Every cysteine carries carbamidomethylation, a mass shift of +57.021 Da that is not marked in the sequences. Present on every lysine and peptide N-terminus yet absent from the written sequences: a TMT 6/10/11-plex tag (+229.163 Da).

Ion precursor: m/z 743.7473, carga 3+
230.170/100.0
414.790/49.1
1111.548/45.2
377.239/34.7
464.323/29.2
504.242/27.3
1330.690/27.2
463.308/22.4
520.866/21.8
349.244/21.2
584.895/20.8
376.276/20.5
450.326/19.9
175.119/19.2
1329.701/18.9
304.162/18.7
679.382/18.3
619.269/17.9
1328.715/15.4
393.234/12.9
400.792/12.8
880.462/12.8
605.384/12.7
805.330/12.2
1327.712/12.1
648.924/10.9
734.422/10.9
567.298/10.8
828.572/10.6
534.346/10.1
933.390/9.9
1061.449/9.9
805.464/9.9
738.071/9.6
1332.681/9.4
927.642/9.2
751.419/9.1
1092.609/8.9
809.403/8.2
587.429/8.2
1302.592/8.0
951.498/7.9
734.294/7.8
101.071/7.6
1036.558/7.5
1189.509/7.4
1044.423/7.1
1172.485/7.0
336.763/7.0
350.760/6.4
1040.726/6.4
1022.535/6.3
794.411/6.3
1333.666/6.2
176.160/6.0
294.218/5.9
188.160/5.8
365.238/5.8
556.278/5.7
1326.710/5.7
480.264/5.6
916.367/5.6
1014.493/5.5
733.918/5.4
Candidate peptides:
  KIQVLQQQADDAEER, probability 0.99
Chemical formula: C89[13C]8H163N25[15N]2O32
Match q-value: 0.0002
Neutral mass: 2228.220 Da
Identified fragments:
- 101.071: immonium Q
- 175.119: y1
- 230.170: intact tag
- 294.218: b1 2+
- 304.162: y2
- 350.760: b2 2+
- 414.790: b3 2+
- 464.323: b4 2+
- 504.242: y4
- 520.866: b5 2+
- 584.895: b6 2+
- 587.429: b1
- 619.269: y5
- 648.924: b7 2+
- 734.294: y6
- 738.071: prec-NH3 3+
- 805.330: y7
- 828.572: b3
- 916.367: y8-NH3
- 927.642: b4
- 933.390: y8
- 1040.726: b5
- 1044.423: y9-NH3
- 1061.449: y9
- 1172.485: y10-NH3
- 1189.509: y10
- 1302.592: y11
Apparently also in the isolation window: YSSLAEAASK [z=2] - y1 376.276, y2 463.308, b2 480.264, y3 534.346, b3 567.298, y4 605.384, y5 734.422, b5 751.419, y6 805.464, b6 880.462, b7 951.498, b8 1022.535, y9 1092.609

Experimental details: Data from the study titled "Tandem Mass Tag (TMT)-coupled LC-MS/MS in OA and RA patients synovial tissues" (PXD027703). The origin of the sample is Homo sapiens. Synovial tissue lysed in SDT buffer (SDS, Tris, DTT), trypsin digestion, TMT labelling, high pH reversed-phase fractionation into fractions, LC-MS/MS on Q Exactive. Recorded for this sample: run type: fraction series; material: synovial tissue; mixed groups: rheumatoid arthritis pools and osteoarthritis pools; extract: high pH reversed-phase peptide fraction. The peptides come from proteins digested with trypsin. Fragmentation: HCD; instrument: Q Exactive.